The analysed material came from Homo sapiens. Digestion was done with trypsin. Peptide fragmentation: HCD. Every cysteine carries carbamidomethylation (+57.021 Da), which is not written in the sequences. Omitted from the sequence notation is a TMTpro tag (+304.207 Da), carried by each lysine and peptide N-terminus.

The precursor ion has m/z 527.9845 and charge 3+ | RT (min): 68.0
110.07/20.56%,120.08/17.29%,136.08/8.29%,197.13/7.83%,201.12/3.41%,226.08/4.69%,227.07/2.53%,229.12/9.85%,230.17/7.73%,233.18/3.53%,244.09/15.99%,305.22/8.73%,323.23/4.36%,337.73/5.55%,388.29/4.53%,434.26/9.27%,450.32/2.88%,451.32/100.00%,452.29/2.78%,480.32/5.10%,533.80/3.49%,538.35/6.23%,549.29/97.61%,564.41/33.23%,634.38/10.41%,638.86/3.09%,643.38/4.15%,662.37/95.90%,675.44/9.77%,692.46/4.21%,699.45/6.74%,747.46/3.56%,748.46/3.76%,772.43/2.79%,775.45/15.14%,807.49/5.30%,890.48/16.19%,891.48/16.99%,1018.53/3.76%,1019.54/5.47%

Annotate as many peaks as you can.
y1 +K (451.32) | y2 +L (564.41) | y3 +Q (692.46) | y4 +D (807.49) | b1 +E (434.26) | b2 +D (549.29) | b3 +L (662.37) | b4 +L (775.45) | b5 +D (890.48) | b6 +Q (1018.53) | y3-NH3 (675.44) | a3 (634.38) | a4 (747.46) | internal DL-CO (201.12) | internal DL (229.12) | internal DQ (244.09) | tag ion (305.22) | b5 13C (891.48)

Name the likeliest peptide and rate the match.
{"EDLLDQLK": "99%"}